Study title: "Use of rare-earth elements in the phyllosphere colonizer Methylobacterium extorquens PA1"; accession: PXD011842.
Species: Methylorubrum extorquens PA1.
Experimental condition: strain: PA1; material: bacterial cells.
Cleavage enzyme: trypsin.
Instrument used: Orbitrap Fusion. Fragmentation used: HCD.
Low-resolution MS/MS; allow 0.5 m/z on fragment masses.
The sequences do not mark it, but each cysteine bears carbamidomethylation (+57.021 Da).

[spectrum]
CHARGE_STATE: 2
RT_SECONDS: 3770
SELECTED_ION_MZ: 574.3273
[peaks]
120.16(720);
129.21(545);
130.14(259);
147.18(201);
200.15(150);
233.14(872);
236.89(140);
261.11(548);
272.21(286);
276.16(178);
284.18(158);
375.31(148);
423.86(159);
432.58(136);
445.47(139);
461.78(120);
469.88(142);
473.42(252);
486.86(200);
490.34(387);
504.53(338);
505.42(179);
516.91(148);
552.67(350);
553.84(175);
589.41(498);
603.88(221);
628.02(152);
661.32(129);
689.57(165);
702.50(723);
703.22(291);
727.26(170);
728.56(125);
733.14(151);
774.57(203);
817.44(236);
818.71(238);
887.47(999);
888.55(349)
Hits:
1. FLGQIVDVTR (confidence 99%)
Chemical formula: C52H86N14O15
Error: +0.3 ppm
Matched intensity: 41%
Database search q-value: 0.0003
Order taken from the database: F1-L2, G3-Q4, T9-R10
Matched peaks: a2 233.14; b2 261.11; y2 276.16; y3 375.31; y4 490.34; y5 589.41; y6 702.50; y8 887.47; y8 M+1 888.55